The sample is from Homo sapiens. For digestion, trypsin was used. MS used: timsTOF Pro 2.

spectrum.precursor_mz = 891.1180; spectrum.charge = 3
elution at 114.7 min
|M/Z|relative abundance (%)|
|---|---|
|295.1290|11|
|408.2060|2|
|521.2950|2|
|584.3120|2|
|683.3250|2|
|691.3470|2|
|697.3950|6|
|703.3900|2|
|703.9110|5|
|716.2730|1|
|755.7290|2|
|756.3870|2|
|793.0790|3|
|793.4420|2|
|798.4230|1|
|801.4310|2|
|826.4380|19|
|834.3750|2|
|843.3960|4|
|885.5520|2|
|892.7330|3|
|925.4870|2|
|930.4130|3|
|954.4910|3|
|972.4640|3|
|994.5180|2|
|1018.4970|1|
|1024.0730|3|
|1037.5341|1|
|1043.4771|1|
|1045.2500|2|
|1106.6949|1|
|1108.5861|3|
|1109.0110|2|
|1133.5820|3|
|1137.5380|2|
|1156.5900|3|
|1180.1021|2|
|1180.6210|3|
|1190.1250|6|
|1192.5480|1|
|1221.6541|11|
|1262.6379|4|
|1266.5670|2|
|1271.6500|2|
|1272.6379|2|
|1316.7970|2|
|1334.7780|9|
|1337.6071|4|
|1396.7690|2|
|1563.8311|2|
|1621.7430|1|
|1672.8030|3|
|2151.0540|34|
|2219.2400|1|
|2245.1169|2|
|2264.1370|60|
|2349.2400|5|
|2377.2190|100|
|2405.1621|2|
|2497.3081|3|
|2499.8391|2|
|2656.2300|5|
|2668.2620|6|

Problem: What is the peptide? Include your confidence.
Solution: {"RAAGEVLEPANLLAEEKDEDLLFE": "near certain, 99%"}

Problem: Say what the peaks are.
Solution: 2377.22 -> b22; 2264.14 -> b21; 2151.05 -> b20; 826.44 -> b8; 295.13 -> y2; 1221.65 -> b12; 697.40 -> b7; 1262.64 -> b23++; 1337.61 -> y11; 1137.54 -> y9; 994.52 -> b10; 408.21 -> y3; 703.39 -> b14++; 1266.57 -> y10; 521.30 -> y4; 1180.10 -> b22-H2O++; 584.31 -> b6

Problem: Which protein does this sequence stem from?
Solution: V-type proton ATPase subunit D (ATP6V1D, Q9Y5K8), residues 224 to 247.

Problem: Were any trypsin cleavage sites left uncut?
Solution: Number missed: 2, directly after R1 and K17.